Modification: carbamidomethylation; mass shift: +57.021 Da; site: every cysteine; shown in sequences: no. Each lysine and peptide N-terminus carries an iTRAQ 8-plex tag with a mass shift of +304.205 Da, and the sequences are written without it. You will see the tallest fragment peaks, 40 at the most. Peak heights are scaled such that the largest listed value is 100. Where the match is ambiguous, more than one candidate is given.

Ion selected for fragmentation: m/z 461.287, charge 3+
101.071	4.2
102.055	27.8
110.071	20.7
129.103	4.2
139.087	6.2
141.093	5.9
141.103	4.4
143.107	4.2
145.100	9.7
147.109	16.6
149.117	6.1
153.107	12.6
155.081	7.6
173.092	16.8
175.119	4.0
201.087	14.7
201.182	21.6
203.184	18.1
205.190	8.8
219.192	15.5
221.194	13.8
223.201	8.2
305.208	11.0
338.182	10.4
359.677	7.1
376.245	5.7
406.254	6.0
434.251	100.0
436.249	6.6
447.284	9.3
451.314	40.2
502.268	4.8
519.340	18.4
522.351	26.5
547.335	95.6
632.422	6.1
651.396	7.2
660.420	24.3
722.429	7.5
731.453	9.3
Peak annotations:
102.055  imm(E)
173.092  internal AE-CO
201.087  internal AE
305.208  cleaved tag
406.254  a1
434.251  b1
451.314  y1
519.340  a2
522.351  y2
547.335  b2
632.422  a3
651.396  y3
660.420  b3
722.429  y4
731.453  b4
Top candidate: ELIAEAK (90%); or ELLAEAK (10%)
These differ only by I and L, which have the same mass.
PTMs: only the fixed ones | Order taken from the database: none

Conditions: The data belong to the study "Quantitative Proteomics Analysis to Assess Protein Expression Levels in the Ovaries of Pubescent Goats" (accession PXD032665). The sample was prepared from Capra hircus. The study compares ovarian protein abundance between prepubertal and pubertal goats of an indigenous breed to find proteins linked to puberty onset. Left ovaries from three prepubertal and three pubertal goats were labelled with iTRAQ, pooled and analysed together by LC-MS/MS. Conditions of this sample: strain: Anhui white goat; material: ovary; itraq mix: prepubertal and pubertal ovaries. Proteins were digested with trypsin. The mass spectrometer was Q Exactive HF.